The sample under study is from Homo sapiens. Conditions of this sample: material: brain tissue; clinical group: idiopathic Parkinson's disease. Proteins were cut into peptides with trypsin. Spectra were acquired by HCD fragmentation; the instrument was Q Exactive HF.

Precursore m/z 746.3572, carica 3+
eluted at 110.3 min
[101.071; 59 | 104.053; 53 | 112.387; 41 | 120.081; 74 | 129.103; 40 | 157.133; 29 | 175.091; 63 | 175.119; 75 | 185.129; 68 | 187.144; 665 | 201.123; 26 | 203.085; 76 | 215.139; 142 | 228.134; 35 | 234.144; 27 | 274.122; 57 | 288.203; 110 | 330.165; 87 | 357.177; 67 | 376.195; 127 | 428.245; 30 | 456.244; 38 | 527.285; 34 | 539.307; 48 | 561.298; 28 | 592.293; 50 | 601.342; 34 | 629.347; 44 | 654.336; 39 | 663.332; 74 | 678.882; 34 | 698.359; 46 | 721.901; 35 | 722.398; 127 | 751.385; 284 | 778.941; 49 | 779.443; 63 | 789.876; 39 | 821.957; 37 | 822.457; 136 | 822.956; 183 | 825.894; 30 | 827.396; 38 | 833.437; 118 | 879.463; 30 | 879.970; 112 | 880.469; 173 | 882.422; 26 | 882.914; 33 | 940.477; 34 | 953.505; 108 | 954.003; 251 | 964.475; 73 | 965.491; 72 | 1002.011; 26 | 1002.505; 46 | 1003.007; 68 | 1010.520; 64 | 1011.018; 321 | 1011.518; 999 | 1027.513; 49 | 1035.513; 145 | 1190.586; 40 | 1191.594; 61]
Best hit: MAASLNAGETTYSLEHASDLR (90%)
Modified residues: none
Elemental formula: C93H149N27O35S
Monoisotopic mass: 2236.0430 Da
Intensity explained: 12%
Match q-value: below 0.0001
From protein: Rabenosyn-5 (RBSN, Q9H1K0)
Residues: 299-319
Species: Homo sapiens
Fragment annotation:
y1+	175.12
y2+	288.20
y5+	561.30
y6+	698.36
y7+	827.40
y8+	940.48
y9+	1027.51
y10+	1190.59
y14++	789.88
y16++	882.42
b2+	203.09
b3+	274.12
a2+	175.09
imm. M	104.05